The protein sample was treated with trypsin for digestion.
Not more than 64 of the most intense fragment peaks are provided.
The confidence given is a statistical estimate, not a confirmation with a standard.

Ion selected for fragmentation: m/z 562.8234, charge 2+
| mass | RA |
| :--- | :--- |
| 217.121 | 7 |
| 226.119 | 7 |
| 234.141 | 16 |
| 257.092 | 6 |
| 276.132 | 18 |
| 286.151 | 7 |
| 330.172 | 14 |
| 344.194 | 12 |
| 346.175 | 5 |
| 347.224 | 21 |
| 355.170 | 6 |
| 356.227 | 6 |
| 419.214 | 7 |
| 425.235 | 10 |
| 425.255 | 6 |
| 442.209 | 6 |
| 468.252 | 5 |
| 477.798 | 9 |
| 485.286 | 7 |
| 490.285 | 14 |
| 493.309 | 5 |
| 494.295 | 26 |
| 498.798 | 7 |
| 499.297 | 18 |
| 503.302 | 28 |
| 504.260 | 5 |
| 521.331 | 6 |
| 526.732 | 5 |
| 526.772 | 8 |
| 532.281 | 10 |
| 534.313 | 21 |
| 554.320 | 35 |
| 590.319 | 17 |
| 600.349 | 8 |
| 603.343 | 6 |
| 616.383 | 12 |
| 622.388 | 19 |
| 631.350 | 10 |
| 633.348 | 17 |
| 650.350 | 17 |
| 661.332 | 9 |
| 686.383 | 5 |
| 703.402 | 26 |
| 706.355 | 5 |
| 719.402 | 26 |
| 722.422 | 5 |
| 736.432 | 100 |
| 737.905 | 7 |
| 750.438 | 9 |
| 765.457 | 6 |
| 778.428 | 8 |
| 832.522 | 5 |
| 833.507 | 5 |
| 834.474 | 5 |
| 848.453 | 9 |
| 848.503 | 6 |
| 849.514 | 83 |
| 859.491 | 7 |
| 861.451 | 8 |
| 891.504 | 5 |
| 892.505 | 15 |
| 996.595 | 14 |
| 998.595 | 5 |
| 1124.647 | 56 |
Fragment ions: 217.121 y2-NH3 | 234.141 y2 | 276.132 b3 | 347.224 y3 | 356.227 internal LNK | 425.255 y7^2+ | 490.285 y8-NH3^2+ | 494.295 y4 | 498.798 y8^2+ | 534.313 y9^2+ | 554.320 prec-NH3^2+ | 622.388 y5 | 631.350 b6 | 719.402 y6-NH3 | 736.432 y6 | 778.428 b7 | 849.514 y7 | 891.504 b8 | 996.595 y8 | 1124.647 prec
Candidate: GAFLNKFLSK (0.99)
Modified residues: none; Chemical formula: C54H85N13O13; Monoisotopic mass: 1123.6390 Da; Mass error: -6.0 ppm; Matched intensity: 55%; Backbone bonds with an ion: 8 of 9; Residues whose order the peaks leave open: S9-K10